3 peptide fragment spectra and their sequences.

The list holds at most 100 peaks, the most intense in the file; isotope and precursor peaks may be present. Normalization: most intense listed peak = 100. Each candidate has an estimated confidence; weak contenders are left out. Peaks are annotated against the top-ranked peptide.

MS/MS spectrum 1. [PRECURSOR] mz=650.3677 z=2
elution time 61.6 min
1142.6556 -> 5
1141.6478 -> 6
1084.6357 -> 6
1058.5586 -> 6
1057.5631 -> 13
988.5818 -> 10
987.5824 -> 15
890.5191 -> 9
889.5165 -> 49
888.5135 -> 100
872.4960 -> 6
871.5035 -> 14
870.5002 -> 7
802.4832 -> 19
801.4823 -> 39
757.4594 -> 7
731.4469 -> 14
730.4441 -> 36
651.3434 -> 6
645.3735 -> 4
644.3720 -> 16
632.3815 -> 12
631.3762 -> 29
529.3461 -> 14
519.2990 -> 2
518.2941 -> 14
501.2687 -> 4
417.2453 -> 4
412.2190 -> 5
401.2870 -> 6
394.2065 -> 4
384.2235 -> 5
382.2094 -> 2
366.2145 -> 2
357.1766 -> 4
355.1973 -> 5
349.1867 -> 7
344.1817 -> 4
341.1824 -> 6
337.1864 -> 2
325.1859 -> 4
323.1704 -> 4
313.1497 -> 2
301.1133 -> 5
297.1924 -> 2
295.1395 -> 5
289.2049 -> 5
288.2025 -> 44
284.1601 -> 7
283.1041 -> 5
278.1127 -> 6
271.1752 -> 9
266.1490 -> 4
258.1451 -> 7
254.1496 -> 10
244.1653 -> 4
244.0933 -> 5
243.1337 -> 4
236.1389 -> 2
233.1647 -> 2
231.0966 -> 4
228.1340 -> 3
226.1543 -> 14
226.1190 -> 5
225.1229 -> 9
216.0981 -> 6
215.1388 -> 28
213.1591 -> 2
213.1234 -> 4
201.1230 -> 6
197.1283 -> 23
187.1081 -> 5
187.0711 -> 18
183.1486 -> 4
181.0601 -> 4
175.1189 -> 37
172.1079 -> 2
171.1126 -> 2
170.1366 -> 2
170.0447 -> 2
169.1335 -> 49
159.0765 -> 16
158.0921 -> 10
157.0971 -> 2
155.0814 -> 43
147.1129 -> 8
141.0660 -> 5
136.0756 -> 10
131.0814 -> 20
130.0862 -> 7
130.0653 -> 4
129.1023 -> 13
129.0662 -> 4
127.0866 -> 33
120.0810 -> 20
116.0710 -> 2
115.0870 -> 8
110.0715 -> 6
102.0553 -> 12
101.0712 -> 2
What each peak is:
mz,ion
175.1189,y1
288.2025,y2
417.2453,y3
518.2941,y4
631.3762,y5
730.4441,y6
801.4823,y7
888.5135,y8
987.5824,y9
1084.6357,y10
1141.6478,y11
159.0765,b2
216.0981,b3
313.1497,b4
412.2190,b5
158.0921,y1-NH3
271.1752,y2-NH3
501.2687,y4-NH3
870.5002,y8-H2O
141.0660,b2-H2O
295.1395,b4-H2O
394.2065,b5-H2O
131.0814,a2
384.2235,a5
101.0712,int AG-CO
127.0866,int GP-CO
129.0662,int AG
155.0814,int GP
169.1335,int PV-CO
171.1126,int AV
187.1081,int VS
197.1283,int PV
213.1591,int VL
215.1388,int LT
225.1229,int EL-H2O
226.1190,int AGP
231.0966,int TE
243.1337,int EL
254.1496,int GPV
258.1451,int VSA
266.1490,int PVS-H2O
284.1601,int PVS
325.1859,int AGPV
341.1824,int GPVS
344.1817,int LTE
355.1973,int PVSA
102.0553,imm(E)
170.1366,int PV-CO 13C
289.2049,y2 13C
519.2990,y4 13C
632.3815,y5 13C
731.4469,y6 13C
802.4832,y7 13C
889.5165,y8 13C
890.5191,y8 13C2
988.5818,y9 13C
1142.6556,y11 13C
Sequence: SAGPVSAVLTELR - 99%
Precursor mass error: +1.1 ppm
Explained intensity: 74%
Taxon: Homo sapiens
Residues the ladder does not order: S1-A2

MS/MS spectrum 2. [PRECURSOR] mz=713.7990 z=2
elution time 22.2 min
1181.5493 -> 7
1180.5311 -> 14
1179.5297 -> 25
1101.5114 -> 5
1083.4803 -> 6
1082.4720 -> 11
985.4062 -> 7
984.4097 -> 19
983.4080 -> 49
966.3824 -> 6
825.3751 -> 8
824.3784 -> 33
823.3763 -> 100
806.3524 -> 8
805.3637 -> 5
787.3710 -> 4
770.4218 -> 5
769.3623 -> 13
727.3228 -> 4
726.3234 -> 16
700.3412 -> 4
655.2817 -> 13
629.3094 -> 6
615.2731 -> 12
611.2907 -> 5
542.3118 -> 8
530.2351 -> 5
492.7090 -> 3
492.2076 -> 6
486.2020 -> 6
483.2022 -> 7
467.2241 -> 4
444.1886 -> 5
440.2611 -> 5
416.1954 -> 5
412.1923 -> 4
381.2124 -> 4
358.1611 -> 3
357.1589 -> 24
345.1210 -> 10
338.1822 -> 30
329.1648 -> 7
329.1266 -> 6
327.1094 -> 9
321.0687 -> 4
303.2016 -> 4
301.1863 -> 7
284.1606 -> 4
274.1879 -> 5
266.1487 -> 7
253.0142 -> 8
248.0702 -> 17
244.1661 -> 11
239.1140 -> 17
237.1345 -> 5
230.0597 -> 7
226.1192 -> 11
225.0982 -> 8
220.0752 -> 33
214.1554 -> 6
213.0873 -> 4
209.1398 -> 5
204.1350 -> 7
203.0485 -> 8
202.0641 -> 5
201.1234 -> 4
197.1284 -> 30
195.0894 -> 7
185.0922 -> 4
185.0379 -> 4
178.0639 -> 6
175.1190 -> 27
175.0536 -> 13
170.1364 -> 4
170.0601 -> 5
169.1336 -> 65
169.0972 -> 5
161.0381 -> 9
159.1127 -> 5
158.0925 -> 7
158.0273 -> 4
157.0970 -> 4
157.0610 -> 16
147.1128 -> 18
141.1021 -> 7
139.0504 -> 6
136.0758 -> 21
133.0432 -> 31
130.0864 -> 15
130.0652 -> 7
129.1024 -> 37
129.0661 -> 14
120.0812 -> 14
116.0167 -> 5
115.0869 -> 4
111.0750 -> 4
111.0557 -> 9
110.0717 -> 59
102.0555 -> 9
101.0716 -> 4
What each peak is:
mz,ion
175.1190,y1
338.1822,y2
467.2241,y3
655.2817,y5
726.3234,y6
823.3763,y7
412.1923,y7++
983.4080,y8
492.2076,y8++
1082.4720,y9
1179.5297,y10
248.0702,b2
345.1210,b3
444.1886,b4
158.0925,y1-NH3
805.3637,y7-H2O
806.3524,y7-NH3
966.3824,y8-NH3
483.2022,y8-H2O++
230.0597,b2-H2O
327.1094,b3-H2O
133.0432,a1
220.0752,a2
416.1954,a4
101.0716,int AG-CO
129.0661,int AG
141.1021,int PA-CO
157.0970,int SP-CO
169.0972,int PA
169.1336,int PV-CO
185.0922,int SP
197.1284,int PV
226.1192,int PAG
266.1487,int SPV-H2O
284.1606,int SPV
329.1266,int C(cam)PA
357.1589,int PVC(cam)
486.2020,int PAGME
102.0555,imm(E)
136.0758,imm(Y)
170.1364,int PV-CO 13C
358.1611,int PVC(cam) 13C
492.7090,y8++ 13C
727.3228,y6 13C
824.3784,y7 13C
825.3751,y7 13C2
984.4097,y8 13C
985.4062,y8 13C2
1083.4803,y9 13C
1180.5311,y10 13C
Sequence: C(cam)SPVC(cam)PAGMEYR - 99%
Precursor mass error: -0.3 ppm
Explained intensity: 63%
Taxon: Homo sapiens
Residues the ladder does not order: C1-S2, G8-M9

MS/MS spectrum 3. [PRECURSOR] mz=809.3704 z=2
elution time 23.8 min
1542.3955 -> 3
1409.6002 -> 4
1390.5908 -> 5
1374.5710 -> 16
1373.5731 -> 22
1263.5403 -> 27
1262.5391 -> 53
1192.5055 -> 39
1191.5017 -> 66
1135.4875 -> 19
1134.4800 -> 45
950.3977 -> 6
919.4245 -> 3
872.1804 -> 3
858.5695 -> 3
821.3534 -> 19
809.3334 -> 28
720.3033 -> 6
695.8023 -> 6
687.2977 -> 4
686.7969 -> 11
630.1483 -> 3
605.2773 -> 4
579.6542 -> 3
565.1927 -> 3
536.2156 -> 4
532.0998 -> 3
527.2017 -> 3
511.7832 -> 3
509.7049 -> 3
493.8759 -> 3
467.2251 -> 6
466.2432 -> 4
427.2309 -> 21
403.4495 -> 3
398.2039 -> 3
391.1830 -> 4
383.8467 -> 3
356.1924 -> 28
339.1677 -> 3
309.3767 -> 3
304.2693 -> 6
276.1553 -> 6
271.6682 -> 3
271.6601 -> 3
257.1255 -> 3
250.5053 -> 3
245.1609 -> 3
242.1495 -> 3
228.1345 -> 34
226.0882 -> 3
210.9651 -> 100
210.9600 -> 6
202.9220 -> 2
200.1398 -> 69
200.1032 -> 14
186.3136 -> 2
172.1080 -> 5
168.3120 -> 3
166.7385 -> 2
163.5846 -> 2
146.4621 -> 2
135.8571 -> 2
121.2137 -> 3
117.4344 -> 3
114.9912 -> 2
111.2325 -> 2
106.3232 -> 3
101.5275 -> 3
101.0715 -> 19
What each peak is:
mz,ion
276.1553,y2
391.1830,y3
605.2773,y5
720.3033,y6
821.3534,y7
950.3977,y8
1134.4800,y10
1191.5017,y11
1262.5391,y12
1390.5908,y13
695.8023,y13++
228.1345,b2
356.1924,b3
427.2309,b4
1373.5731,y13-NH3
686.7969,y13-H2O++
339.1677,b3-NH3
466.2432,b5-H2O
467.2251,b5-NH3
200.1398,a2
172.1080,int QA-CO
200.1032,int QA
242.1495,int IQ
257.1255,int QAG
101.0715,imm(Q)
687.2977,y13-H2O++ 13C
1135.4875,y10 13C
1192.5055,y11 13C
1263.5403,y12 13C
1374.5710,y13-NH3 13C
Sequence: NIQAGPSETDDVDEK - 99%
Precursor mass error: +6.0 ppm
Explained intensity: 70%
Taxon: Homo sapiens
Residues the ladder does not order: N1-I2, P6-S7, D11-V12, E14-K15

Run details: Species: Homo sapiens. The technique used to fragment the peptides was HCD.